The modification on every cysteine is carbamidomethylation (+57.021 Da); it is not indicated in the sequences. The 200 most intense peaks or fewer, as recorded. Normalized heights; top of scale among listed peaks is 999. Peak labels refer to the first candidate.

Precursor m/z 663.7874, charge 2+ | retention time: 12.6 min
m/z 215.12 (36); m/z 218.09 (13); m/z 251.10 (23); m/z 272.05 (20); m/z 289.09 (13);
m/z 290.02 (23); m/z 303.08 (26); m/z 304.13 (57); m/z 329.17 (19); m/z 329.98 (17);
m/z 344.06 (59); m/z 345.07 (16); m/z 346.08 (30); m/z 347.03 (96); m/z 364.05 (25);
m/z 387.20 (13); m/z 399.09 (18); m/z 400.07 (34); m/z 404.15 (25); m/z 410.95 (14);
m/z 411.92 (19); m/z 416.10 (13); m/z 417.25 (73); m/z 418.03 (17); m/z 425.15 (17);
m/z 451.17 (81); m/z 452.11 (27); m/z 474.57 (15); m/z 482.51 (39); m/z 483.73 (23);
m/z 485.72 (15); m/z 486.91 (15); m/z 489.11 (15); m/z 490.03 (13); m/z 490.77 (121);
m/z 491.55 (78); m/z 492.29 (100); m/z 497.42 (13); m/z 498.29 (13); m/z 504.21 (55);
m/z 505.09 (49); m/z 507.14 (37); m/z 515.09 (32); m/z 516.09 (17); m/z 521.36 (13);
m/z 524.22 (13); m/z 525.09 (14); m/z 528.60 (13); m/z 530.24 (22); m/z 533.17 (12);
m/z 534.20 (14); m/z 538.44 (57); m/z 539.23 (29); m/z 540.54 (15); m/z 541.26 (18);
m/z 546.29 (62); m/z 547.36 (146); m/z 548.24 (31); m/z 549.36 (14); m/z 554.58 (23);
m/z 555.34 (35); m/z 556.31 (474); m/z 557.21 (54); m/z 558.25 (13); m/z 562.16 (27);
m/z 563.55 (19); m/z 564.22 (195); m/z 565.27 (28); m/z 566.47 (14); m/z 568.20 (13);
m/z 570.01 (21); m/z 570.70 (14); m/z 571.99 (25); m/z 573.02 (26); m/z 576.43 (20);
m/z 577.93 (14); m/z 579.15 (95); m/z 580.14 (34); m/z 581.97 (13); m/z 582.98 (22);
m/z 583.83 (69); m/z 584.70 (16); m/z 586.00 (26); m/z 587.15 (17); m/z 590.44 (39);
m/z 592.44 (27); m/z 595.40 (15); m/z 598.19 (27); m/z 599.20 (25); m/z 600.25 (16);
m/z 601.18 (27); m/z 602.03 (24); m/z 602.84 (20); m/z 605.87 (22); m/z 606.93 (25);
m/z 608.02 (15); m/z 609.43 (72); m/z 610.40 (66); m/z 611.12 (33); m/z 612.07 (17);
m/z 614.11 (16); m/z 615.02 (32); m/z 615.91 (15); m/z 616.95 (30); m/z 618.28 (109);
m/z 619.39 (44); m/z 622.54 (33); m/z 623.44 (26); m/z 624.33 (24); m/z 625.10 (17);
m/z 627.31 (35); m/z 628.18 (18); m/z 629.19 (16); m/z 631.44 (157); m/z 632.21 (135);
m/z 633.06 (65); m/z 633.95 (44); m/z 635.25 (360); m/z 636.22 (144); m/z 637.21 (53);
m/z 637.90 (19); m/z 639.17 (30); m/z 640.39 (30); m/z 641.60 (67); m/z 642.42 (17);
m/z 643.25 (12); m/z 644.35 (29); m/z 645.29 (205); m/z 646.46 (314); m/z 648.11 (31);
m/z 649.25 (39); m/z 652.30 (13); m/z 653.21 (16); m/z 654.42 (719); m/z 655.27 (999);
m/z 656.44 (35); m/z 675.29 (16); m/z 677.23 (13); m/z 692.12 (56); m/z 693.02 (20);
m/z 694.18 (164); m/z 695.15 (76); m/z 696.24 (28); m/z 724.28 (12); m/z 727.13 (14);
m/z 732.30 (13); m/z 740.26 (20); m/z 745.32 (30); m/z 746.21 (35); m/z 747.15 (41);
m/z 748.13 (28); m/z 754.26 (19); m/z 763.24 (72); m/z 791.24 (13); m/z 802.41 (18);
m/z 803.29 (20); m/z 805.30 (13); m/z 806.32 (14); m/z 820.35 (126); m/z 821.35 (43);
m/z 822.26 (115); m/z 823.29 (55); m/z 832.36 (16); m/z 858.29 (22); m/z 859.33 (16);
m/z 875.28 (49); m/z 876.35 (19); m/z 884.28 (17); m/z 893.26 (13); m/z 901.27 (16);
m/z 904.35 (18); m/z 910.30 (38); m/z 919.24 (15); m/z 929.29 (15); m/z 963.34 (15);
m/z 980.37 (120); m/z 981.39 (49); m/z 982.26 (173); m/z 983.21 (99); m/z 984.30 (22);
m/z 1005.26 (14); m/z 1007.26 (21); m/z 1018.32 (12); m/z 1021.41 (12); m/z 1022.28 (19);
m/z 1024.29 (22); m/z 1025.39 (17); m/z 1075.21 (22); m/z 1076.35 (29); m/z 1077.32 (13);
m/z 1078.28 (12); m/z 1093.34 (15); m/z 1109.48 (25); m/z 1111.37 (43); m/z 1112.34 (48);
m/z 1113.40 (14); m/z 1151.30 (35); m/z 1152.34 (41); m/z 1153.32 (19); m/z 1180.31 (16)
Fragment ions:
655.27,p-H2O++
635.25,y5+
564.22,y4+
636.22,y5+ M+1
820.35,y7+
490.77,y8++
980.37,y8+
618.28,y5-NH3+
347.03,b3+
417.25,y3+
763.24,b7+
692.12,b6+
981.39,y8+ M+1
619.39,y5-NH3+ M+1
821.35,y7+ M+1
1152.34,b10+
910.30,b8+
507.14,b4+
746.21,b7-NH3+
565.27,y4+ M+1
303.08,y2+
1109.48,y9+
1024.29,b9+
1007.26,b9-NH3+
693.02,b6+ M+1
1153.32,b10+ M+1
1025.39,b9+ M+1
Hits: {"CGECGKAFNQR": "very high, 99%"}
Modifications: only the fixed ones; Monoisotopic mass: 1325.5605 Da; Share of listed intensity explained: 30%; Cleavages seen: 8 of 10; Neutral mass: 1325.560 Da; Order not fixed by the main ion series: C1-G2, G5-K6

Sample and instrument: Conditions of this sample: run type: standard; material: synthetic tryptic peptide pool. The mass spectrometer used was Orbitrap Fusion ETD, with CID as the fragmentation method. Fragment masses are of low resolution, good to about 0.5 m/z. No biological sample was used; the peptides were synthesised.